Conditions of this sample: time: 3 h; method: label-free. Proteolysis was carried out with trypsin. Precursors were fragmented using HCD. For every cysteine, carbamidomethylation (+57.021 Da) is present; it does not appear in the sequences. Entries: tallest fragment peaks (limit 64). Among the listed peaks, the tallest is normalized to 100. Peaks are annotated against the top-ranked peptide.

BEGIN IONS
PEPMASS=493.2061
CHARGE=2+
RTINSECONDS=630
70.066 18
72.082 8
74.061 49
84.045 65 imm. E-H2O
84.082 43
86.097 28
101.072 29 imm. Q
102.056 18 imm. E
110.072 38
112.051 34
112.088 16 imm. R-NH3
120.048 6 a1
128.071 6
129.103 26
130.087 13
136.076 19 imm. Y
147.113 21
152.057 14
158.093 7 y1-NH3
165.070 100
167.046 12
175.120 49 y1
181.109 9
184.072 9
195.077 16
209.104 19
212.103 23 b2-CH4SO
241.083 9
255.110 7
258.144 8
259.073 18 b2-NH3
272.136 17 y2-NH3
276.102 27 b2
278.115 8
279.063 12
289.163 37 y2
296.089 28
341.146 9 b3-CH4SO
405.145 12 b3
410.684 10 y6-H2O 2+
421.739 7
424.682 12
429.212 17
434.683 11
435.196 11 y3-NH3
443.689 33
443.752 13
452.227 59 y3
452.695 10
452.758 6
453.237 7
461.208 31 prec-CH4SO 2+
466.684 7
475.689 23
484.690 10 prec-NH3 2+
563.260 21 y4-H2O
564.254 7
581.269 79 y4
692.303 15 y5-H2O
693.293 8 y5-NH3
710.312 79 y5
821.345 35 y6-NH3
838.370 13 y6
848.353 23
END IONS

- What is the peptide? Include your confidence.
  - M(ox)QEEYNR	high

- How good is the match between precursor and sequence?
  Theoretical m/z 493.2058; mass error +0.6 ppm.

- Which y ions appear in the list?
  y1, y2, y3, y4, y5 and y6.